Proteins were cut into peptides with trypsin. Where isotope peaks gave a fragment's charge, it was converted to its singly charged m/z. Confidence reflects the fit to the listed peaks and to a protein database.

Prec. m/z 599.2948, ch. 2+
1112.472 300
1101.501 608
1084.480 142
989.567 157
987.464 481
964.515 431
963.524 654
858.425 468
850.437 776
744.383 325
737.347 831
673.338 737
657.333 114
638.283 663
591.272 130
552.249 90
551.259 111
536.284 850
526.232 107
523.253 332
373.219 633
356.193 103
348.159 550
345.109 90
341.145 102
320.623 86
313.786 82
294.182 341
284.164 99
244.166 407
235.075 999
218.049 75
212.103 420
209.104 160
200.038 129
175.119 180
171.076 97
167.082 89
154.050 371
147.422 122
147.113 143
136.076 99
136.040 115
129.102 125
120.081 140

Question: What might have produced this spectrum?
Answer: SM[Oxidation]LLVDGGDFK (firm)

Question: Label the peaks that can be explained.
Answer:
imm F: 120.08
y1-H2O: 129.10
y1: 147.11
b2-CH4SO: 171.08
b2: 235.08
b3-CH4SO: 284.16
y2: 294.18
b3: 348.16
y5: 523.25
y6: 638.28
b6-H2O: 657.33
y7: 737.35
y8: 850.44
y9: 963.52

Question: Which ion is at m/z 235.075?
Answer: That peak, m/z 235.075, is b2: the first 2 residues (SM), charge 1+.